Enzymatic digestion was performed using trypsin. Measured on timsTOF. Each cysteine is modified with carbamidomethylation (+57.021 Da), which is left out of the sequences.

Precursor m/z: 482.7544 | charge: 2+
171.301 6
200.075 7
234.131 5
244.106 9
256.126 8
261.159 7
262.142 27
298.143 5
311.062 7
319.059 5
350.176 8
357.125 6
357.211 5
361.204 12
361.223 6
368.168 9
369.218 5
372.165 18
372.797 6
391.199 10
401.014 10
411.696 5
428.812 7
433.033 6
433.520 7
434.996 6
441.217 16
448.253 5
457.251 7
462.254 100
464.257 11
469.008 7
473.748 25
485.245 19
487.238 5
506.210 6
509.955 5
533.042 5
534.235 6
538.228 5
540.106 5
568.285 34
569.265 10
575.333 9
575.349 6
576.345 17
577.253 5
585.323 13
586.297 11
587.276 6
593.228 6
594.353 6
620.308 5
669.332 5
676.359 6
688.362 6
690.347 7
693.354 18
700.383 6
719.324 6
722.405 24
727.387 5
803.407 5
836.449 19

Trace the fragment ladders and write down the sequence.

The precursor's neutral mass is 963.494 Da, given m/z 482.7544 and charge 2+.

y-ion series, C-terminus onward, starting at 19.018 (water plus a proton):
y2 262.142: +243.124 = a gap (could be D + K, or R + S, in either order)
y3 361.204: +99.062 = V
y4 462.254: +101.050 = T
y5 575.333: +113.079 = L/I
y6 722.405: +147.072 = F
y7 836.449: +114.044 = N
What is left from the last y ion to MH+: 128.05 = Q

Sequence with mass gaps: QNFLTV{243.124}. L stands for leucine or isoleucine, which have the same mass.

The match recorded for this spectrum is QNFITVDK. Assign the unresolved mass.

Gap 243.124 -> DK (243.122)
The whole peptide comes to 963.503 Da, against 963.494 measured.

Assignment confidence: 99%
Peak identities:
261.159	internal FI
262.142	y2
361.204	y3
372.165	b3-H2O
462.254	y4
473.748	p-H2O++
485.245	b4-H2O
575.333	y5
586.297	b5-H2O
587.276	b5-NH3
722.405	y6
836.449	y7